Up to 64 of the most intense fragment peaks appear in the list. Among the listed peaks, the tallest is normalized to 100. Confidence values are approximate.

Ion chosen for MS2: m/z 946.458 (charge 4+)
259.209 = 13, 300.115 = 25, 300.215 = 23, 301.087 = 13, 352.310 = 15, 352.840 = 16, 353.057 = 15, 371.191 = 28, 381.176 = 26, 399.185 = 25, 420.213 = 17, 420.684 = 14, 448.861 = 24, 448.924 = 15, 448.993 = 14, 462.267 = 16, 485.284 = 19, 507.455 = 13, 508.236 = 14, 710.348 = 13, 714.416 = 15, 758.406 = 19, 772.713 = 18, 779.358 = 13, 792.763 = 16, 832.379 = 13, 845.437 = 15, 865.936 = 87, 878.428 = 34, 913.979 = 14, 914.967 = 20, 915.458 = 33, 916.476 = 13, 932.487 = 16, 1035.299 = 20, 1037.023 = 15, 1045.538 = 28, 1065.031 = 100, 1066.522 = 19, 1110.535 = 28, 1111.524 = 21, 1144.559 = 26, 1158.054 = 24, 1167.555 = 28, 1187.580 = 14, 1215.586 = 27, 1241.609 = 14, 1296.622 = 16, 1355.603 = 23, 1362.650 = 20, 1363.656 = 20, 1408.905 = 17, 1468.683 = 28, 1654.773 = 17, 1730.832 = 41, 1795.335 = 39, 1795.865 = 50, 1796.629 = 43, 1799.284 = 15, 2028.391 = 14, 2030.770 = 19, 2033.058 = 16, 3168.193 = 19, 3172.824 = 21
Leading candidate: AHETWGDSILGMGLWPDSVPSALFATEDSHLSTVR (prob. 90%)
Modifications: none
Elemental formula: C168H252N44O54S
Calculated monoisotopic mass: 3781.8046 Da
Share of listed intensity explained: 41%
Cleavages seen: 11 of 34
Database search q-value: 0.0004
Protein match: Midasin (MDN1, Q9NU22)
Residues whose order the peaks leave open: A1-L10, M12-G13, P16-S18, P20-L23, T26-L31, S32-R35
Peaks accounted for: {"internal SVPS": 371.191, "internal PDSV": 399.185, "y4": 462.267, "y20+++": 710.348, "y16++": 865.936, "y17++": 915.458, "y20++": 1065.031, "b10": 1110.535, "y10": 1144.559, "y21++": 1158.054, "b11": 1167.555, "y11": 1215.586, "b13": 1355.603, "y12": 1362.650, "y12 M+1": 1363.656, "b14": 1468.683, "b15": 1654.773, "b34-H2O++": 1795.865}

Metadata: Taxon: Homo sapiens. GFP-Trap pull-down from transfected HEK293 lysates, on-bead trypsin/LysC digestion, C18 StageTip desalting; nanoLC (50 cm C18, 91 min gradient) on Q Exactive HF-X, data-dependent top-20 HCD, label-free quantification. Sample details: strain: HEK293; material: cell lysate; extract: GFP-Trap affinity pull-down. Digestion: trypsin. The instrument in this experiment was Q Exactive HF-X; ions were fragmented by HCD.